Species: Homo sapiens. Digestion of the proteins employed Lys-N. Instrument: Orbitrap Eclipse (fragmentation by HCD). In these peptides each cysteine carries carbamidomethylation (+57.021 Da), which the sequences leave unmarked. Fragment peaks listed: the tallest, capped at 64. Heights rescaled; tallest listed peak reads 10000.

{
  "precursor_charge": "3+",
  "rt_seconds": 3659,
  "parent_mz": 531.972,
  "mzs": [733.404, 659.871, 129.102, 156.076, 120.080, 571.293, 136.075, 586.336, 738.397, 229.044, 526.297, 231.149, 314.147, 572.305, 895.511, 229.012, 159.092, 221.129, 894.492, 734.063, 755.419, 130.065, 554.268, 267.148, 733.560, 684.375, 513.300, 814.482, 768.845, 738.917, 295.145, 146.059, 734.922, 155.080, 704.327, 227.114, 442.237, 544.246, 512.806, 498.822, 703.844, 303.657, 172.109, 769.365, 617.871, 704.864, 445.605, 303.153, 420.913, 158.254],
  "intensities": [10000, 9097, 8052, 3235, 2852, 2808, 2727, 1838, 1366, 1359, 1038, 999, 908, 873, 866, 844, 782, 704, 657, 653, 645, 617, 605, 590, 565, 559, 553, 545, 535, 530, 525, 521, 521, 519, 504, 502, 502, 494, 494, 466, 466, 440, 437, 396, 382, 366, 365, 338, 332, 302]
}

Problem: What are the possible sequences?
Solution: KFFFIRAIPQGGRG (prob. 0.99)

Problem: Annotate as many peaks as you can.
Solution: 733.404 (y13^2+) | 659.871 (y12^2+) | 120.080 (Imm-F) | 571.293 (y6) | 586.336 (y11^2+) | 526.297 (precursor-17^3+) | 894.492 (y9-17) | 755.419 (y8) | 554.268 (y6-17) | 267.148 (internal FF-28) | 684.375 (y7) | 295.145 (internal FF) | 512.806 (y10^2+)